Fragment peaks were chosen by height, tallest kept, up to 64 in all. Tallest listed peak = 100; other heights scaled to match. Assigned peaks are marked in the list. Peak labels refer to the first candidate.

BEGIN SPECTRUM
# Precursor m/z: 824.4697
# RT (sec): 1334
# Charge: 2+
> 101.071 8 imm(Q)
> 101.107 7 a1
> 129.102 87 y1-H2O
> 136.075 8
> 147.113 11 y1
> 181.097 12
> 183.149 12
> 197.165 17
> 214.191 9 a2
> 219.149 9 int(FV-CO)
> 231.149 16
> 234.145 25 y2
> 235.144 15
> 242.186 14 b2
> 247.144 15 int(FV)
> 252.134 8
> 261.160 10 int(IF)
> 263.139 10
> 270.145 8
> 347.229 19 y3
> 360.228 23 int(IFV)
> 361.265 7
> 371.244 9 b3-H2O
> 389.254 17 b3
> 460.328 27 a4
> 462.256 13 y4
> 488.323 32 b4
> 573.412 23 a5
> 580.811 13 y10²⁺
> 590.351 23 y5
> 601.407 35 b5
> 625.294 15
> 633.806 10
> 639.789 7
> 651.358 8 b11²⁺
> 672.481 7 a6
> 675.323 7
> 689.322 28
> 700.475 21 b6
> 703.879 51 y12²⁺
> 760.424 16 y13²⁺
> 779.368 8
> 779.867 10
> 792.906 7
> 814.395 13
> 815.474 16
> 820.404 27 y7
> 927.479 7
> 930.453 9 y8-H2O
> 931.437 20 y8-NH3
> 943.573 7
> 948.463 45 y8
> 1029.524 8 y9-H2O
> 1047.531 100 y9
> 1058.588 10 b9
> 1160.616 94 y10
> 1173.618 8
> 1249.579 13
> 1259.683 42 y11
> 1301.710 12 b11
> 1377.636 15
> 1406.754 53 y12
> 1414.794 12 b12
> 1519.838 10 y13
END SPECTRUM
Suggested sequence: KIFVIVQDDKDLSK [very strong]
Modifications: none
Monoisotopic mass: 1646.9243 Da
Precursor mass error: +0.3 ppm
Matched intensity: 77%
Backbone bonds with an ion: 12 of 13
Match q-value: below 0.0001
Protein: Transcription termination/antitermination protein NusA (nusA, B2UQQ4)
Residues: 308-321
Organism: Akkermansia muciniphila
Measured neutral mass: 1646.925 Da

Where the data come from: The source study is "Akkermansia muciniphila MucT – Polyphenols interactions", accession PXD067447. Origin (species): Akkermansia muciniphila ATCC BAA-835. Conditions of this sample: strain: MucT (ATCC BAA-835); material: cells; medium: basal medium; treatment: vehicle control; time: 21 h. Proteins were subjected to digestion with trypsin. Acquisition details: instrument Orbitrap Exploris 480, fragmentation HCD.